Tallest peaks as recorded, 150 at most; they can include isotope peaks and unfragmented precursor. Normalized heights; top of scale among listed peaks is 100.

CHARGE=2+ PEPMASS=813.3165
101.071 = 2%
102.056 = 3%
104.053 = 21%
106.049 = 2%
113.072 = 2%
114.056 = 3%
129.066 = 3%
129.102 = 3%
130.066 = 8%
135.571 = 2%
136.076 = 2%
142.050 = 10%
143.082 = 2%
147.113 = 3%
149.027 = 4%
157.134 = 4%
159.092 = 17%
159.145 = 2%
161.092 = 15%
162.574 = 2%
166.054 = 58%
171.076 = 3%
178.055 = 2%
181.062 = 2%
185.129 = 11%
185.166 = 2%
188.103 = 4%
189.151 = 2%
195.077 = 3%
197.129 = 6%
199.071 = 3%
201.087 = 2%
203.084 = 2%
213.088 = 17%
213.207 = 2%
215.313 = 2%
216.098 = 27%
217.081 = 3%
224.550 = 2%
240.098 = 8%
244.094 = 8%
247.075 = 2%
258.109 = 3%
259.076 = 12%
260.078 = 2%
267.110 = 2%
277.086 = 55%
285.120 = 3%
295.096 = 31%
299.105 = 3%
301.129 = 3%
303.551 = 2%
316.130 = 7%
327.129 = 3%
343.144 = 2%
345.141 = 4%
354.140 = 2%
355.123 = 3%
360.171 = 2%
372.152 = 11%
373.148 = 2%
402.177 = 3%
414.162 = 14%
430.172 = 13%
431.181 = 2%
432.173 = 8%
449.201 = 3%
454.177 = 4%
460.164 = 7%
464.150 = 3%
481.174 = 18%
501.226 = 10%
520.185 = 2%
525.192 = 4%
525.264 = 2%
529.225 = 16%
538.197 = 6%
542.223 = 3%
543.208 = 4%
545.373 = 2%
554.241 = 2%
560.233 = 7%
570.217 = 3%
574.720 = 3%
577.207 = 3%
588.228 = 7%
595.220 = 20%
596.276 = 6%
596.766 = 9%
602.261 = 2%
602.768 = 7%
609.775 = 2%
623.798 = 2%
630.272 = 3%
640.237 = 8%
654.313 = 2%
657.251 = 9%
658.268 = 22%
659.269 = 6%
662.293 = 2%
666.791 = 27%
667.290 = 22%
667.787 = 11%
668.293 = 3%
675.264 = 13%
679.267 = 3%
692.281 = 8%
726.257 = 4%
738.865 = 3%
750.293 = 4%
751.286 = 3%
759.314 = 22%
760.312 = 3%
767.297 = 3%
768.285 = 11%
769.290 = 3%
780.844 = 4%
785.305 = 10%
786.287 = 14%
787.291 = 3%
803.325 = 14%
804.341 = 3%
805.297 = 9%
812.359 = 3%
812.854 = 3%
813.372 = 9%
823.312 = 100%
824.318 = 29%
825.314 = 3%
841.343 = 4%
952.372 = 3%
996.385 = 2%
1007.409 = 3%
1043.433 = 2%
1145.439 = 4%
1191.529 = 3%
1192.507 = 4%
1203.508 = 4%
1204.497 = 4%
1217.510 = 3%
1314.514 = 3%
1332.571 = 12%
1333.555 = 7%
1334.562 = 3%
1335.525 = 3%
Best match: NTSEQDQPMGGWEM(ox) (99%)
Precursor error: +3.1 ppm
Explained intensity: 60%
Bond coverage: 11 of 13
Protein: Lamin-B1 (LMNB1, P20700)
Organism: Homo sapiens
Measured neutral mass: 1624.618 Da
Stretches of unproven order: N1-T2, S3-E4
What each peak is:
101.071,imm Q
102.056,imm E
104.053,imm M
159.092,imm W
166.054,y1
188.103,a2
199.071,b2-17
216.098,b2
217.081,int. SE
240.098,int. EQ-18
244.094,int. QD
258.109,int. EQ
277.086,y2-18
285.120,b3-18
295.096,y2
301.129,int. GGW
316.130,int. WE
327.129,int. SEQ-18
343.144,int. PMGG
345.141,int. SEQ
372.152,int. QDQ
373.148,int. GWE
414.162,b4-18
430.172,int. GGWE
432.173,b4
481.174,y3
520.185,y4-18
529.225,int. PMGGW
538.197,y4
542.223,b5-18
543.208,b5-17
560.233,b5
577.207,y5-18
595.220,y5
657.251,b6-18
658.268,int. PMGGWE
659.269,int. PMGGWE M+1
675.264,b6
726.257,y6
759.314,y7-64
760.312,y7-64 M+1
785.305,b7-18
786.287,b7-17
787.291,b7-17 M+1
803.325,b7
805.297,y7-18
823.312,y7
824.318,y7 M+1
825.314,y7 M+2
1314.514,b12-17

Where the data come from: Source species: Homo sapiens. Sample details: material: colorectal tissue, microdissected cells (FFPE); clinical group: adenoma. The fragments were produced by HCD.